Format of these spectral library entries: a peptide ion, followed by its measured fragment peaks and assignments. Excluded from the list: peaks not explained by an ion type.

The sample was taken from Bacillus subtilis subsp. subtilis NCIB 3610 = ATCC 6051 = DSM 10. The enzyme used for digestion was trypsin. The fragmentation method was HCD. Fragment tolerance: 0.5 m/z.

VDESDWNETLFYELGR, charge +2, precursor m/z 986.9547
215.14, 86 = b2
232.13, 57 = y2
344.19, 43 = b3
345.18, 71 = y3
431.16, 43 = b4
474.15, 85 = y4
637.24, 80 = y5
784.39, 100 = y6
897.44, 73 = y7
998.45, 71 = y8
999.50, 50 = y8 isotope
1127.50, 72 = y9
1128.70, 38 = y9 isotope
Confidence: confident, 99%